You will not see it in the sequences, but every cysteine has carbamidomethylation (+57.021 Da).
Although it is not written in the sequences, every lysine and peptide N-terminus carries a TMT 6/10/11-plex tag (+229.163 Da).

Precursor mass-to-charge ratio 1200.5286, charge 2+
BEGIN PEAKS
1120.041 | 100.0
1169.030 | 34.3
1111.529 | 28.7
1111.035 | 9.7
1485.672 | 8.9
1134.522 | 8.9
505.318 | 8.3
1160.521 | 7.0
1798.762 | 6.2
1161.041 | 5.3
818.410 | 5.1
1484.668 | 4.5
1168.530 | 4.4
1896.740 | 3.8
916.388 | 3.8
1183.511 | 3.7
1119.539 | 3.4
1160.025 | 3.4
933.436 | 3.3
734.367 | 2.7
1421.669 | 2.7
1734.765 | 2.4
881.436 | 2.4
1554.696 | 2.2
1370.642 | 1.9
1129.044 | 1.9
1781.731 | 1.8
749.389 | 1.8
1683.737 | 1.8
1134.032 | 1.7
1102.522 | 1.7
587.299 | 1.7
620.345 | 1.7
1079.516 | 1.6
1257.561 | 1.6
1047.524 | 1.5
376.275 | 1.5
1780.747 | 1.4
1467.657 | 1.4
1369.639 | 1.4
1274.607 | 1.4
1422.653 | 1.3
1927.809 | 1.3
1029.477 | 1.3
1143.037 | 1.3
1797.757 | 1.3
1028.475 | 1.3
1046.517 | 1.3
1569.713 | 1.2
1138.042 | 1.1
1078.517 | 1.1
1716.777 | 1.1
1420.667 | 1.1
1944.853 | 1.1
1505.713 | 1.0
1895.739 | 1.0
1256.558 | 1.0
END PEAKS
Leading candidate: ENNFFM(+15.99)NNLDS(+79.97)EDEK (prob. 0.99)
Formula: C93[13C]8H153N22[15N]2O39PS
Intensity explained: 19%
Source protein: CWC16 domain-containing protein, putative (PF3D7_1015100, Q8IJP4)
Taxon: Plasmodium falciparum
Neutral mass: 2399.043 Da
Peak assignments: y1 +K 376.275; y2 +E 505.318; y3 +D 620.345; y4 +E 749.389; y5 +S(+79.97) 916.388; y13 1927.809; b3 +ENN 587.299; b4 +F 734.367; b5 +F 881.436; b6 +M(+15.99) 1028.475; b8 +NN 1256.558; b9 +L 1369.639; b10 +D 1484.668; b13 +S(+79.97)ED 1895.739; y5-H3PO4 818.410; y6-H3PO4 933.436; y7-H3PO4 1046.517; y9-H3PO4 1274.607; b7-CH4SO 1078.517; b10-CH4SO 1420.667; b13-H3PO4 1797.757; precursor-CH4SO++ 1168.530; b6 M+1 1029.477; y7-H3PO4 M+1 1047.524; b8 M+1 1257.561; b9 M+1 1370.642

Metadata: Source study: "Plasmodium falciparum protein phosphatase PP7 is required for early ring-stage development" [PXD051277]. The sample comes from Plasmodium falciparum 3D7. The sample: strain: 3D7 DiCre PP7-HA:loxP; material: schizonts (saponin-lysed parasite pellet); medium: RPMI 1640 with Albumax II in human erythrocytes; extract: SMOAC phosphopeptide enrichment, basic reversed-phase fractionation; tmt channels: vehicle (DMSO) vs rapamycin-induced PP7 disruption, 5 each; fraction: fraction 4. Digestion of the proteins employed trypsin. Instrument used: Orbitrap Eclipse. Fragmentation used: CID.